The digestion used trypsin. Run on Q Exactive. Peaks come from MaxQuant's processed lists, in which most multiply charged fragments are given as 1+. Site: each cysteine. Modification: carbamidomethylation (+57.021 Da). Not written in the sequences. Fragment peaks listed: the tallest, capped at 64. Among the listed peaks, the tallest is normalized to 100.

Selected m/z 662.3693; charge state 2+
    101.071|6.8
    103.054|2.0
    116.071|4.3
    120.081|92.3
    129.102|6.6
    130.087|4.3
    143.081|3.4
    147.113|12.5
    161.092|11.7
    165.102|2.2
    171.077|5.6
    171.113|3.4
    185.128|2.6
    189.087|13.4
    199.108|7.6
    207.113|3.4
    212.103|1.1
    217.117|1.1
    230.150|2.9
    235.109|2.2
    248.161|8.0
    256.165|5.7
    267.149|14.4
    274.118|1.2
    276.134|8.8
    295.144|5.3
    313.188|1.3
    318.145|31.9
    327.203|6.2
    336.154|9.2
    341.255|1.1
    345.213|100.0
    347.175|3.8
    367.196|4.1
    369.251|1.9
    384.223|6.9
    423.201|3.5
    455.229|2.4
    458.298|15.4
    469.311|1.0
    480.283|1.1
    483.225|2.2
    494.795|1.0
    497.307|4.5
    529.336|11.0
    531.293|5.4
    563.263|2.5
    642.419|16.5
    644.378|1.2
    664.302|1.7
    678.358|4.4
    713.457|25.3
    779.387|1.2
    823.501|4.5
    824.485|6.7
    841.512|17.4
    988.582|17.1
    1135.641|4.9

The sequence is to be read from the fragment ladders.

The precursor sits at m/z 662.3693 with charge 2+, so the neutral mass is 1322.724 Da.

y fragments, read from the C-terminus, starting with one water and one proton (19.018):
y1 147.113: +128.095 = K
y2 248.161: +101.048 = T
y3 345.213: +97.052 = P
y4 458.298: +113.085 = L/I
y5 529.336: +71.038 = A
y6 642.419: +113.083 = L/I
y7 713.457: +71.038 = A
y8 841.512: +128.055 = Q
y9 988.582: +147.070 = F
y10 1135.641: +147.059 = F
End of the y ladder to MH+: 188.09 = possibly S + T (order not shown)

b-ion series, N-terminus onward, starting at 1.007 (a proton):
b2 189.087: +188.080 = possibly G + M, or S + T (order not shown)
b3 336.154: +147.067 = F
b4 483.225: +147.071 = F

That gives (188.080 Da)FFQALALPTK; these steps do not settle the rest. Leu and Ile weigh the same, so both are written L.

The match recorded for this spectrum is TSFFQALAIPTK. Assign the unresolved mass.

The gap of 188.080 is TS, calculated 188.080.
Its calculated mass is 1322.723 Da, and the precursor gives 1322.724.

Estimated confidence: secure
Fragment annotation: 147.113 [y1]; 248.161 [y2]; 345.213 [y3]; 458.298 [y4]; 529.336 [y5]; 642.419 [y6]; 713.457 [y7]; 841.512 [y8]; 988.582 [y9]; 494.795 [y9++]; 1135.641 [y10]; 189.087 [b2]; 336.154 [b3]; 483.225 [b4]; 129.102 [y1-H2O]; 130.087 [y1-NH3]; 230.150 [y2-H2O]; 327.203 [y3-H2O]; 823.501 [y8-H2O]; 824.485 [y8-NH3]; 171.077 [b2-H2O]; 318.145 [b3-H2O]; 664.302 [b6-H2O]; 161.092 [a2]; 455.229 [a4]; 171.113 [int(PT-CO)]; 185.128 [int(AL)]; 199.108 [int(PT)]; 207.113 [int(SF-CO)]; 235.109 [int(SF)]; 256.165 [int(ALA)]; 267.149 [int(FF-CO)]; 276.134 [int(FQ)]; 295.144 [int(FF)]; 313.188 [int(QAL)]; 369.251 [int(ALAI)]; 384.223 [int(QALA)]; 423.201 [int(FFQ)]; 101.071 [Imm-Q]; 120.081 [Imm-F]